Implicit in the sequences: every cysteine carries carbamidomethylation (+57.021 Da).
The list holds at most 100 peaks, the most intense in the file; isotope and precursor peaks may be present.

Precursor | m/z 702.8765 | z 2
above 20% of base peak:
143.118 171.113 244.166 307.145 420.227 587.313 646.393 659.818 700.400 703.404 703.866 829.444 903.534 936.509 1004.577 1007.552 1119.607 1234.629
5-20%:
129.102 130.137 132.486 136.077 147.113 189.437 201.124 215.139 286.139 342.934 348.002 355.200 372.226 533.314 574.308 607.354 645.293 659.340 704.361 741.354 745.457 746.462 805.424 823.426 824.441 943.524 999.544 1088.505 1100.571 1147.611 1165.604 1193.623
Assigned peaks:
129.102,y1-H2O+
143.118,a2+
147.113,y1+
171.113,b2+
201.124,internal TV
286.139,b3+
307.145,y2+
420.227,y3+
533.314,y4+
646.393,y5+
745.457,y6+
903.534,y8+
1004.577,y9+
1119.607,y10+
1234.629,y11+
Likeliest peptide: GLDDTGTVIILCK
Reliability: 99%
PTMs: only the fixed ones; Mass error: +3.9 ppm; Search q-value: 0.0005; Order not fixed by the main ion series: G1-L2, G6-T7

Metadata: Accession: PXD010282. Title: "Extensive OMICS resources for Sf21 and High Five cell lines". The study covers Spodoptera frugiperda and Trichoplusia ni. The sample: strain: High Five; material: cells; extract: tryptic peptides, high pH reversed-phase prefractionated; method: MaxQuant Andromeda peak list, HCD FTMS. The sample was digested using trypsin. Charge deconvolution was applied to those fragments whose charge was readable.